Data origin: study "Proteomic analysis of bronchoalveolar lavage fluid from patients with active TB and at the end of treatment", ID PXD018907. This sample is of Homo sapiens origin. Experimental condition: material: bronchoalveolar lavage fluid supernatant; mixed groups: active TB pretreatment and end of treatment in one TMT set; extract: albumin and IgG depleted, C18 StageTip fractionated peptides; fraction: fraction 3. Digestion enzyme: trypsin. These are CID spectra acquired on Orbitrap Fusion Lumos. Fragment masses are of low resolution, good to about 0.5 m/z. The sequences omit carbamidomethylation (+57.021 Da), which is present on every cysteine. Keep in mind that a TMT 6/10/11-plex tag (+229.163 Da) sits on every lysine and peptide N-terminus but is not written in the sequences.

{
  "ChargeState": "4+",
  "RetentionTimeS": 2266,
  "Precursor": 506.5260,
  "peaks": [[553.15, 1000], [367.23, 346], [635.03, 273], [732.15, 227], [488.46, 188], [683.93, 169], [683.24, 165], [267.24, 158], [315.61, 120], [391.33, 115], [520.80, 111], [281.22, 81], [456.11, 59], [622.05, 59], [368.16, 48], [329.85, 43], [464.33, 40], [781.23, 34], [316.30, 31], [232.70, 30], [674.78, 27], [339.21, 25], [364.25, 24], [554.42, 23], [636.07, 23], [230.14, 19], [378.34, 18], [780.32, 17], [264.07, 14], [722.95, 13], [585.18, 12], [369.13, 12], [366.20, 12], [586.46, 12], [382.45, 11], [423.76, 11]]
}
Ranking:
1. HPPPPPFQN[Deamidated]QQRPPR - 0.90
2. HPPPPPFQ[Deamidated]NQQRPPR - 0.05
The fragments leave the site open.
Share of listed intensity explained: 79%; From protein: Proline-rich protein 4 (PRR4, Q16378); Observed mass: 2022.075 Da; Residues whose order the peaks leave open: P6-N9, Q10-R15
Annotation, assuming the first: 232.70 = b2(2+); 281.22 = b3(2+); 329.85 = b4(2+); 339.21 = a1; 367.23 = b1; 368.16 = b1 iso1; 391.33 = y6(2+) or y9(3+); 456.11 = y11(3+); 464.33 = b2; 488.46 = y12(3+); 520.80 = y13(3+); 553.15 = y14(3+); 622.05 = b9(2+); 635.03 = y10(2+); 683.24 = y11(2+); 732.15 = y12(2+)